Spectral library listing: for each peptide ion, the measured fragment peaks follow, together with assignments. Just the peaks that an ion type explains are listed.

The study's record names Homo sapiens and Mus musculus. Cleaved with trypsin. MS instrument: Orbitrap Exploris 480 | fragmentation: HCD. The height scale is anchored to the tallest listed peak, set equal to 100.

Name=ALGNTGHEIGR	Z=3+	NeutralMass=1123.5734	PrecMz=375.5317
M/Z|intensity|assignment
157.133|100|a2
158.093|11|y1-17
172.072|24|GN internal
175.119|32|y1
185.128|17|b2
232.142|16|y2
306.168|21|y5^2
334.677|16|y6^2
345.224|24|y3
385.202|23|y7^2
442.216|13|y8^2
462.224|18|y9-17^2
470.735|55|y9^2
474.266|37|y4
527.277|9|y10^2
611.323|34|y5
668.348|44|y6
769.397|25|y7
Match probability: 0.99

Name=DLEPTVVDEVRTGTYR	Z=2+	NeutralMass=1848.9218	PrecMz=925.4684
M/Z|intensity|assignment
136.075|11|imm. Y
171.113|6|PT-28 internal
175.118|28|y1
181.097|5|PT-18 internal
199.107|7|PT internal
201.122|33|a2
229.117|26|b2
280.164|6|PTV-18 internal
298.175|8|PTV internal
358.159|10|b3
482.249|5|y8-18^2
491.257|63|y8^2
496.246|6|y4
512.268|8|PTVVD internal
548.770|5|y9^2
597.294|9|y5
637.319|7|b6-18
737.880|5|y13-18^2
738.373|14|y13-17^2
738.875|16|y13-17^2 iso1
746.889|96|y13^2
802.400|5|y14-18^2
811.407|10|y14^2
852.465|6|y7
867.951|100|y15^2
916.468|15|p-18^2
916.955|35|p-17^2
964.475|8|y8-17
981.503|12|y8
1079.498|18|y9-17
1178.582|15|y10-17
1195.604|5|y10
1277.648|4|y11-17
1475.729|15|y13-17
1675.800|5|b15
Match probability: 0.99

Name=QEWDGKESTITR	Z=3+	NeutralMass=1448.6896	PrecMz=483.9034
M/Z|intensity|assignment
159.091|92|imm. W
175.119|55|y1
186.125|27|y3-18^2
240.099|24|b2-18
259.139|14|y2-17
276.168|30|y2
389.252|30|y3
446.252|24|y8^2
490.302|19|y4
503.762|26|y9^2
541.204|22|b4-18
577.339|71|y5
688.357|30|y6-18
706.369|100|y6
Match probability: 0.99